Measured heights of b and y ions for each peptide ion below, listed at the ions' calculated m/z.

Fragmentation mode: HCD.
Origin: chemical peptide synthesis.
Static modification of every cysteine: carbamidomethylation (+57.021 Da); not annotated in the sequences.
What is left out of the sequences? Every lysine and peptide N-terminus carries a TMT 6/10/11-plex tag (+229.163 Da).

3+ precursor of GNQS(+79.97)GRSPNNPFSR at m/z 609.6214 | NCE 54
  peak 175.12 / 100 "y1"
  peak 262.15 / 28 "y2"
  peak 287.19 / 31 "b1"
  peak 401.23 / 41 "b2"
  peak 409.22 / 10 "y3"
  peak 506.27 / 39 "y4"
  peak 529.29 / 16 "b3"
  peak 620.32 / 10 "y5"
  peak 734.36 / 8 "y6"
  peak 831.41 / 10 "y7"
  peak 918.44 / 5 "y8"

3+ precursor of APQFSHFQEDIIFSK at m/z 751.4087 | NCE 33
  peak 301.21 / 14 "b1"
  peak 376.28 / 15 "y1"
  peak 449.24 / 43 "b6++"
  peak 463.31 / 35 "y2"
  peak 522.78 / 23 "b7++"
  peak 526.32 / 7 "b3"
  peak 586.81 / 30 "b8++"
  peak 610.38 / 62 "y3"
  peak 651.33 / 19 "b9++"
  peak 673.39 / 9 "b4"
  peak 708.84 / 100 "b10++"
  peak 723.46 / 44 "y4"
  peak 746.90 / 2 "y10++"
  peak 760.42 / 23 "b5"
  peak 765.38 / 25 "b11++"
  peak 821.92 / 7 "b12++"
  peak 836.54 / 11 "y5"
  peak 895.46 / 1 "b13++"
  peak 897.48 / 8 "b6"
  peak 951.57 / 10 "y6"
  peak 976.51 / 3 "y14++"
  peak 1044.55 / 3 "b7"
  peak 1080.61 / 9 "y7"
  peak 1208.67 / 6 "y8"
  peak 1355.74 / 3 "y9"

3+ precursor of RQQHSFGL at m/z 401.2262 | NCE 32
  peak 132.10 / 37 "y1"
  peak 189.12 / 22 "y2"
  peak 257.67 / 2 "b2++"
  peak 321.70 / 9 "b3++"
  peak 386.27 / 2 "b1"
  peak 390.23 / 64 "b4++"
  peak 433.74 / 100 "b5++"
  peak 507.28 / 26 "b6++"
  peak 535.79 / 65 "b7++"
  peak 642.39 / 8 "b3"
  peak 779.45 / 2 "b4"

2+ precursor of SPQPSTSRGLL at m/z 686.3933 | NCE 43
  peak 132.10 / 8 "y1"
  peak 245.19 / 3 "y2"
  peak 317.20 / 100 "b1"
  peak 414.26 / 4 "b2"
  peak 458.31 / 5 "y4"
  peak 535.79 / 12 "b8++"
  peak 542.31 / 87 "b3"
  peak 545.34 / 9 "y5"
  peak 564.30 / 4 "b9++"
  peak 620.85 / 7 "b10++"
  peak 646.39 / 7 "y6"
  peak 726.40 / 14 "b5"
  peak 733.42 / 7 "y7"
  peak 827.45 / 8 "b6"
  peak 830.47 / 60 "y8"
  peak 914.48 / 4 "b7"
  peak 958.53 / 6 "y9"
  peak 1055.58 / 61 "y10"

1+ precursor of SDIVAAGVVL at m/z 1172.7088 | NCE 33
  peak 231.17 / 2 "y2"
  peak 317.20 / 7 "b1"
  peak 432.23 / 90 "b2"
  peak 545.31 / 78 "b3"
  peak 644.38 / 100 "b4"
  peak 715.42 / 99 "b5"
  peak 786.46 / 65 "b6"
  peak 843.48 / 92 "b7"
  peak 942.55 / 70 "b8"
  peak 1041.61 / 29 "b9"

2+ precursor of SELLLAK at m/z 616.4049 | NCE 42
  peak 317.20 / 29 "b1"
  peak 376.28 / 64 "y1"
  peak 446.24 / 100 "b2"
  peak 447.31 / 70 "y2"
  peak 559.33 / 97 "b3"
  peak 672.41 / 90 "b4"
  peak 673.48 / 13 "y4"
  peak 785.50 / 40 "b5"
  peak 856.53 / 13 "b6"
  peak 915.61 / 6 "y6"